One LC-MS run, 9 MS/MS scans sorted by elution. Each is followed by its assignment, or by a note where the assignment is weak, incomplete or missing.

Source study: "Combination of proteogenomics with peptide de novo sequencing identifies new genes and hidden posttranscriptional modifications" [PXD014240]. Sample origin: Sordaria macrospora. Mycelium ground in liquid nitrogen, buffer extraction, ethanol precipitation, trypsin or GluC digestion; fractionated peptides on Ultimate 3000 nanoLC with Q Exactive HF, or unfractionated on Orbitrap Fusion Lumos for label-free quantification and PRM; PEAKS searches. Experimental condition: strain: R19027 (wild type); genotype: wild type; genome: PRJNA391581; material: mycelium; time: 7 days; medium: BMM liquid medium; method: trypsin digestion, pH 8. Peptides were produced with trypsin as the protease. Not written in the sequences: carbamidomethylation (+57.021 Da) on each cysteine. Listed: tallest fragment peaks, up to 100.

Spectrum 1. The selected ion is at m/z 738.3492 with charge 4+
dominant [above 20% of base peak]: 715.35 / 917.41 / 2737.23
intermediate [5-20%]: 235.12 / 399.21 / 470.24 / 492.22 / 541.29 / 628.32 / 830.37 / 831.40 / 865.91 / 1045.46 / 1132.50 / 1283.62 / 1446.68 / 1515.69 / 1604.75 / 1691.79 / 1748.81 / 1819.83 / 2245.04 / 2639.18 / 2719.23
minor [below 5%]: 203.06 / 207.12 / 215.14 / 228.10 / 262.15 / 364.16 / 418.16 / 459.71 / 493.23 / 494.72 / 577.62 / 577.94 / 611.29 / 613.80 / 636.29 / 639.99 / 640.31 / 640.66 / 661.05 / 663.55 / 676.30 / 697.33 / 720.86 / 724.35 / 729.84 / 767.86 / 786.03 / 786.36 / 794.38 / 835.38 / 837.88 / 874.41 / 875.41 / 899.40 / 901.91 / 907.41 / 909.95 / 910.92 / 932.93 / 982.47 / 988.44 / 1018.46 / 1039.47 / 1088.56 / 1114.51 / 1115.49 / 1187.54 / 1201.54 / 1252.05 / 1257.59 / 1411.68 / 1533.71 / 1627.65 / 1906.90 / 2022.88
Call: TIPHEQPAGRPGAQGYSASGASDSSAAHSR
Reliability: high
Matched peaks:
262.15  y2
399.21  y3
470.24  y4
541.29  y5
628.32  y6
715.35  y7
830.37  y8
917.41  y9
988.44  y10
494.72  y10 2+
1045.46  y11
1132.50  y12
2245.04  y24
2639.18  y27
215.14  b2
720.86  b14 2+
874.41  b17 2+
909.95  b18 2+
611.29  y6-NH3
697.33  y7-H2O
899.40  y9-H2O
1114.51  y12-H2O
1115.49  y12-NH3
2719.23  y28-NH3
865.91  b17-NH3 2+
203.06  int. SD
207.12  int. PH-CO
235.12  int. PH
364.16  int. PHE
492.22  int. PHEQ

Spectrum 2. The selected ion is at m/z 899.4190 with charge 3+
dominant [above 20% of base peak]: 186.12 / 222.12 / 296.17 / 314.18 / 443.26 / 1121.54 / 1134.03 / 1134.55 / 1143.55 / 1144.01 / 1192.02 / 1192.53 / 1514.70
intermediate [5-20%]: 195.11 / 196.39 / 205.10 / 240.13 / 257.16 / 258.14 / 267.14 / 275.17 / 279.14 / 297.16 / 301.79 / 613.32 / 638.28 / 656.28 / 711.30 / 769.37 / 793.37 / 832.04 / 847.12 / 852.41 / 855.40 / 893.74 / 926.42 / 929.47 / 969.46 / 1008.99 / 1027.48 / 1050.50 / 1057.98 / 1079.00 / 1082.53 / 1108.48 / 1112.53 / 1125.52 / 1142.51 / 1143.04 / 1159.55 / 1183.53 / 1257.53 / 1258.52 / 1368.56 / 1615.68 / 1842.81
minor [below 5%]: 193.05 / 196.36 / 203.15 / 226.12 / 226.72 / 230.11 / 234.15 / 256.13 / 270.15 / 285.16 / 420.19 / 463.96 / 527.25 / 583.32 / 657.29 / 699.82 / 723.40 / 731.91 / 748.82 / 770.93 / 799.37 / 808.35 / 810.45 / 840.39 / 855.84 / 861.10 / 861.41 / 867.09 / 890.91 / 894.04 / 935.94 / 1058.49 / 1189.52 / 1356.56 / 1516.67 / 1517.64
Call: GKQPATGAEELTQQDDTSKTS(ph)PAQK
Reliability: medium
Next best: GKQPATGAEELTQQDDTSKT(ph)SPAQK - very low
Matched peaks (best match):
275.17  y2
443.26  y4
711.30  y6
926.42  y8
1027.48  y9
1142.51  y10
1257.53  y11
1192.02  y22 2+
314.18  b3
583.32  b6
969.46  b10
1082.53  b11
257.16  y2-H2O
258.14  y2-NH3
613.32  y6-H3PO4
1159.55  y11-H3PO4
1368.56  y12-NH3
748.82  y13-NH3 2+
855.40  y15-H2O 2+
1143.04  y22-H3PO4 2+
1183.53  y22-NH3 2+
296.17  b3-H2O
297.16  b3-NH3
769.37  b15-NH3 2+
893.74  precursor-NH3 3+
230.11  int. ATG
270.15  int. PAT

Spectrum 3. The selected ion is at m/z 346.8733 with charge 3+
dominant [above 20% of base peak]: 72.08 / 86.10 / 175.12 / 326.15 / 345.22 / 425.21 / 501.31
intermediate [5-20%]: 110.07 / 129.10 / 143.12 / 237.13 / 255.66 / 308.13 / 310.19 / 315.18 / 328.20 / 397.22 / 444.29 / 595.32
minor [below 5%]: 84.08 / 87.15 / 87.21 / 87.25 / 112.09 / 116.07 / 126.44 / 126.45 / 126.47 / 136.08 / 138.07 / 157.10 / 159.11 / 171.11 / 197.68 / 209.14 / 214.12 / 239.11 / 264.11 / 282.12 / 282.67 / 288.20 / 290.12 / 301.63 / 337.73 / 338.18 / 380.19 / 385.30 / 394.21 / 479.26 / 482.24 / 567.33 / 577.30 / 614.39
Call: STHVIGVGLR
Reliability: high
Matched peaks:
175.12  y1
288.20  y2
345.22  y3
444.29  y4
501.31  y5
614.39  y6
326.15  b3
425.21  b4
595.32  b6
328.20  y3-NH3
308.13  b3-H2O
577.30  b6-H2O
397.22  a4
567.33  a6
129.10  int. GV-CO
143.12  int. IG-CO
157.10  int. GV
171.11  int. IG
209.14  int. HV-CO
237.13  int. HV
239.11  int. TH
338.18  int. THV
72.08  imm(V)
86.10  imm(L/I)
110.07  imm(H)
112.09  imm(R-NH3)

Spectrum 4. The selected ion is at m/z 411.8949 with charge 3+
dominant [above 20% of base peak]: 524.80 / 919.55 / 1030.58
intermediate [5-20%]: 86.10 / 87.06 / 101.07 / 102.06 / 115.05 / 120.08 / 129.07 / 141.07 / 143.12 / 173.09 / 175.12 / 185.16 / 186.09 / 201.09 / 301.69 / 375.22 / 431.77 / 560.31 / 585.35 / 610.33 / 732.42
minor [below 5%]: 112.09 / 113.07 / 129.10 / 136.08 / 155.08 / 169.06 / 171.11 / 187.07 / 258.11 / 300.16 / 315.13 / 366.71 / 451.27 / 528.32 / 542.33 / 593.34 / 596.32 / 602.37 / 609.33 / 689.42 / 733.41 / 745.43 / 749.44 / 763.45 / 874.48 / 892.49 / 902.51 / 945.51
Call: GGAEGLFGTLRR
Reliability: high
Matched peaks:
175.12  y1
602.37  y5
301.69  y5 2+
749.44  y6
375.22  y6 2+
431.77  y7 2+
919.55  y8
524.80  y9 2+
560.31  y10 2+
115.05  b2
186.09  b3
315.13  b4
528.32  y4-NH3
585.35  y5-NH3
732.42  y6-NH3
366.71  y6-NH3 2+
451.27  y8-H2O 2+
1030.58  y9-H2O
87.06  a2
101.07  int. GA-CO
129.07  int. GA
143.12  int. GL-CO
169.06  int. EG-H2O
171.11  int. GL
173.09  int. AE-CO
187.07  int. EG
201.09  int. AE
258.11  int. GAE
300.16  int. EGL
86.10  imm(L/I)
102.06  imm(E)
112.09  imm(R-NH3)
120.08  imm(F)

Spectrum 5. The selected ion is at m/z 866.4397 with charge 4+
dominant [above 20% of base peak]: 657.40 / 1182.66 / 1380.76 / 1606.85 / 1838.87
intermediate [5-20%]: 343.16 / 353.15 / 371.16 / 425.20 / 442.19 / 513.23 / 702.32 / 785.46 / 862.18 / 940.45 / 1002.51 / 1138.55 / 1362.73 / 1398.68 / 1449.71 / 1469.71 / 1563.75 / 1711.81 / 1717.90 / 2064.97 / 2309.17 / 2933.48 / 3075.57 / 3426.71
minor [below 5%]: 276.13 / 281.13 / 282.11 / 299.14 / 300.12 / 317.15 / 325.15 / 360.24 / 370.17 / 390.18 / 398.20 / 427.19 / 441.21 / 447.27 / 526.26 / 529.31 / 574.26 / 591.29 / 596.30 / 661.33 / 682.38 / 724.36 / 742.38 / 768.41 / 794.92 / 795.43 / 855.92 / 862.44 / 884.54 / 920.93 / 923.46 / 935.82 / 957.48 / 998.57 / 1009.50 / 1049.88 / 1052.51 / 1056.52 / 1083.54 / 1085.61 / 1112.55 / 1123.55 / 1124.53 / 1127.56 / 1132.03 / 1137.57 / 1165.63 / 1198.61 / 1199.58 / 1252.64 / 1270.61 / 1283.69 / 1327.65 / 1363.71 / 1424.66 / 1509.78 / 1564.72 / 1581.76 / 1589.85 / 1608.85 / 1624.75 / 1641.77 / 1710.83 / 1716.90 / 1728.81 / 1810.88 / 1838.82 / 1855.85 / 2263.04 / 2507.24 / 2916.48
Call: QSTAAAEAARPTPSQNFQPEPTPSNVQPLSGRK
Reliability: high
Matched peaks:
360.24  y3
447.27  y4
657.40  y6
785.46  y7
884.54  y8
998.57  y9
1085.61  y10
1182.66  y11
1283.69  y12
1380.76  y13
1606.85  y15
2933.48  y27
3075.57  y29
317.15  b3
957.48  b10
1252.64  b13
1581.76  b16
1728.81  b17
1165.63  y11-NH3
1362.73  y13-H2O
1363.71  y13-NH3
682.38  y13-NH3 2+
1589.85  y15-NH3
794.92  y15-H2O 2+
795.43  y15-NH3 2+
1716.90  y16-H2O
1717.90  y16-NH3
2916.48  y27-NH3
299.14  b3-H2O
300.12  b3-NH3
370.17  b4-H2O
371.16  b4-NH3
441.21  b5-H2O
442.19  b5-NH3
513.23  b6-NH3
940.45  b10-NH3
1137.57  b12-H2O
1138.55  b12-NH3
661.33  b14-H2O 2+
1449.71  b15-H2O
1563.75  b16-H2O
1564.72  b16-NH3
1710.83  b17-H2O
1711.81  b17-NH3
855.92  b17-H2O 2+
1838.87  b18-H2O
2064.97  b20-H2O
2263.04  b22-H2O
1132.03  b22-H2O 2+
862.18  precursor-NH3 4+
276.13  int. FQ
343.16  int. AAAE
390.18  int. QNF
398.20  int. PSNV
425.20  int. PEPT
427.19  int. PSQN
526.26  int. PSNVQ
574.26  int. PSQNF
702.32  int. PSQNFQ
862.44  precursor-NH3 4+ M+1

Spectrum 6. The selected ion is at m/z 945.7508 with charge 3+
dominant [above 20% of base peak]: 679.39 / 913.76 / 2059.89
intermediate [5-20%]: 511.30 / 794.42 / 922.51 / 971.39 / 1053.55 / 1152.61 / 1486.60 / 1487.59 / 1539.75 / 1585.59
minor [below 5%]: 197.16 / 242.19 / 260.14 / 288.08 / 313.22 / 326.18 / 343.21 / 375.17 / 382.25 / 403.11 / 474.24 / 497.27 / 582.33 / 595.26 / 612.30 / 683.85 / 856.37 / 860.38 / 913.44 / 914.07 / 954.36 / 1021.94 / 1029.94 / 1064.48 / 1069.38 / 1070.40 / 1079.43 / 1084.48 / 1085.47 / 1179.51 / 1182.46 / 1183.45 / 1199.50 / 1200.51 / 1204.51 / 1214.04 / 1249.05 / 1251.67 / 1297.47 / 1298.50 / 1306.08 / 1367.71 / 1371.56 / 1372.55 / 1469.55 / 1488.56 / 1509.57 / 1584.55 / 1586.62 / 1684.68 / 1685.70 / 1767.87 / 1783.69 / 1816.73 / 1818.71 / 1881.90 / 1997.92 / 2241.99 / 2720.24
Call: KLAS(ph)DDEDDLDGDDVVMKDPAPAPAR
Reliability: high
Matched peaks:
343.21  y3
511.30  y5
582.33  y6
679.39  y7
794.42  y8
922.51  y9
1053.55  y10
1152.61  y11
1251.67  y12
683.85  y13 2+
1881.90  y18
242.19  b2
313.22  b3
595.26  b5
954.36  b8
1069.38  b9
1182.46  b10
1297.47  b11
1469.55  b13
1584.55  b14
326.18  y3-NH3
382.25  b4-H3PO4
497.27  b5-H3PO4
612.30  b6-H3PO4
856.37  b8-H3PO4
971.39  b9-H3PO4
1084.48  b10-H3PO4
1199.50  b11-H3PO4
1371.56  b13-H3PO4
1486.60  b14-H3PO4
1029.94  b19-H3PO4 2+
260.14  int. MK
288.08  int. DGD
375.17  int. MKD
403.11  int. DGDD
474.24  int. VMKD
1200.51  b11-H3PO4 M+1

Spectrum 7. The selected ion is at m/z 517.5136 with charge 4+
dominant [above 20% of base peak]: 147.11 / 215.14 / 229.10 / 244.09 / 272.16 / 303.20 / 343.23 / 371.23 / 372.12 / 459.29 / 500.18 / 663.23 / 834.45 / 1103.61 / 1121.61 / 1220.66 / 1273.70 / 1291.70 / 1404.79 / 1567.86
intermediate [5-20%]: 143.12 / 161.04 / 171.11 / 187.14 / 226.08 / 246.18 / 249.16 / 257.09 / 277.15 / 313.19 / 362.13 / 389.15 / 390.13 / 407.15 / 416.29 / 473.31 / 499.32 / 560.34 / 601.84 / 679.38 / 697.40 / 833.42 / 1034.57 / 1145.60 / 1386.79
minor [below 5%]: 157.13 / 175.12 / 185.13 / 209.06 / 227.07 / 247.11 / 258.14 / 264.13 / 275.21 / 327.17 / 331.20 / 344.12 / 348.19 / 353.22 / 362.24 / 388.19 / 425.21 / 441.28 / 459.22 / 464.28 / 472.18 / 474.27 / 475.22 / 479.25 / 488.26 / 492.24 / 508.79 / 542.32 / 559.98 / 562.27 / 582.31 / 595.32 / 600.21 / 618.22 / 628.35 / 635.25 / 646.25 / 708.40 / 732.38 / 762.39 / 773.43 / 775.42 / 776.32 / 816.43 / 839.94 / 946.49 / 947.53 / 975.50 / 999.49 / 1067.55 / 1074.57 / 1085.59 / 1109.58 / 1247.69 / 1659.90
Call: CIDQ(-nh3)YIAVSSLHHTPSKK
Reliability: medium
Matched peaks:
147.11  y1
275.21  y2
362.24  y3
459.29  y4
560.34  y5
697.40  y6
834.45  y7
947.53  y8
474.27  y8 2+
1034.57  y9
1121.61  y10
1220.66  y11
1291.70  y12
1404.79  y13
1567.86  y14
839.94  y15 2+
389.15  b3
500.18  b4
663.23  b5
776.32  b6
441.28  y4-H2O
542.32  y5-H2O
272.16  y5-NH3 2+
679.38  y6-H2O
816.43  y7-H2O
508.79  y9-H2O 2+
1103.61  y10-H2O
601.84  y11-H2O 2+
1273.70  y12-H2O
1386.79  y13-H2O
775.42  y14-H2O 2+
472.18  a4
635.25  a5
157.13  int. IA-CO
171.11  int. AV
185.13  int. IA
227.07  int. DQ(-nh3)
249.16  int. YI-CO
258.14  int. AVS
277.15  int. YI
313.19  int. PSK
348.19  int. YIA
371.23  int. IAVS
388.19  int. Q(-nh3)YI
390.13  int. DQ(-nh3)Y
425.21  int. SSLH
459.22  int. Q(-nh3)YIA

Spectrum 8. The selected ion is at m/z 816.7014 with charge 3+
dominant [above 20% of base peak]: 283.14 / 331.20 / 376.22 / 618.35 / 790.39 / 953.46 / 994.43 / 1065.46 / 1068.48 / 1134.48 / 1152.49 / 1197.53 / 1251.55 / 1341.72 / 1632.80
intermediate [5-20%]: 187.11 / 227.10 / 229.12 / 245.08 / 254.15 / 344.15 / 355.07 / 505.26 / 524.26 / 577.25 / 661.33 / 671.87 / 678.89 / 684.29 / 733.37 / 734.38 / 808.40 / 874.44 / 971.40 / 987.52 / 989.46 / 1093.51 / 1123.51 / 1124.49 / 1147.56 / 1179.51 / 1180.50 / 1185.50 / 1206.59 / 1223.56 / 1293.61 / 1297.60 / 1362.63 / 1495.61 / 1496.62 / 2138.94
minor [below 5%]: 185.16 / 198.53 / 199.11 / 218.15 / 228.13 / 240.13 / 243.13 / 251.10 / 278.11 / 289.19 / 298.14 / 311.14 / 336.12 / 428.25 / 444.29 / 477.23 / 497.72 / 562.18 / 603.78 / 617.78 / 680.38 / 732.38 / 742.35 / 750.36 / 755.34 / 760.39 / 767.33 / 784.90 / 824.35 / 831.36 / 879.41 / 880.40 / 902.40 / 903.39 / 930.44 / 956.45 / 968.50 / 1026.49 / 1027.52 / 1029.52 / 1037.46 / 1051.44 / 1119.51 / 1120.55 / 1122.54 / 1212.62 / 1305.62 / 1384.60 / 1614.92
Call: YFGRPEEDASVEDYGDLESAAK
Reliability: high
Matched peaks:
218.15  y2
289.19  y3
376.22  y4
505.26  y5
618.35  y6
733.37  y7
790.39  y8
953.46  y9
477.23  y9 2+
1068.48  y10
1197.53  y11
311.14  b2
524.26  b4
750.36  b6
879.41  b7
994.43  b8
497.72  b8 2+
1065.46  b9
1152.49  b10
1251.55  b11
1495.61  b13
1051.44  y10-NH3
1179.51  y11-H2O
1180.50  y11-NH3
1134.48  b10-H2O
617.78  b11-NH3 2+
283.14  a2
1124.49  a10
1223.56  a11
187.11  int. SV
199.11  int. PE-CO
227.10  int. PE
229.12  int. VE
243.13  int. LE
245.08  int. ED
336.12  int. DYG
344.15  int. VED

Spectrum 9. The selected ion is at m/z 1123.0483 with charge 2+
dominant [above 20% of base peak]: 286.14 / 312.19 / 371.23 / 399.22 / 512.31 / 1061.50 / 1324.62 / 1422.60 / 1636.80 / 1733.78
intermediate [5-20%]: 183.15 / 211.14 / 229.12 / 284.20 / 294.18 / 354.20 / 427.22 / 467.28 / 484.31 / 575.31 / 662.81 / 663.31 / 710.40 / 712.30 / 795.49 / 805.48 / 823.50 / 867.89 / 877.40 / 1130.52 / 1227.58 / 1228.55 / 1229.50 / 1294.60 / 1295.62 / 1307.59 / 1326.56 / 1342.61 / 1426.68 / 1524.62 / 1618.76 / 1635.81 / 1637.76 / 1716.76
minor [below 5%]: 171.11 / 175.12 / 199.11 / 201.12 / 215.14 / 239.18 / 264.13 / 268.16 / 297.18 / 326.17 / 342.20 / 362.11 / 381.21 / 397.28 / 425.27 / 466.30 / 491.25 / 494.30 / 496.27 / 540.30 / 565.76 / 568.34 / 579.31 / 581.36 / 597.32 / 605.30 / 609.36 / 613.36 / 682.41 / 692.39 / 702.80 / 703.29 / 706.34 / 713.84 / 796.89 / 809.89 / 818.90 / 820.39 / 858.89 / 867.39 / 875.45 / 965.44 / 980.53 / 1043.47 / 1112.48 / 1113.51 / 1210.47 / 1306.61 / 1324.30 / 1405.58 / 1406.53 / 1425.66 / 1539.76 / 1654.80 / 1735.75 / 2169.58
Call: DLGLLPLTPPS(ph)PSGNTNSQTR
Reliability: high
Matched peaks:
175.12  y1
491.25  y4
605.30  y5
706.34  y6
820.39  y7
877.40  y8
1061.50  y10
1422.60  y13
1733.78  y16
867.39  y16 2+
229.12  b2
286.14  b3
399.22  b4
512.31  b5
609.36  b6
823.50  b8
1539.76  b15
1130.52  y11-H3PO4
1210.47  y11-H2O
565.76  y11-H3PO4 2+
1227.58  y12-H3PO4
1324.62  y13-H3PO4
1405.58  y13-NH3
662.81  y13-H3PO4 2+
702.80  y13-H2O 2+
703.29  y13-NH3 2+
1425.66  y14-H3PO4
1635.81  y16-H3PO4
1716.76  y16-NH3
858.89  y16-NH3 2+
381.21  b4-H2O
494.30  b5-H2O
805.48  b8-H2O
201.12  a2
371.23  a4
484.31  a5
581.36  a6
171.11  int. LG
183.15  int. LP-CO
199.11  int. TP
211.14  int. LP
215.14  int. LT
284.20  int. LGL
294.18  int. PLT-H2O
312.19  int. PLT
362.11  int. PPS(ph)
397.28  int. LGLL
425.27  int. LPLT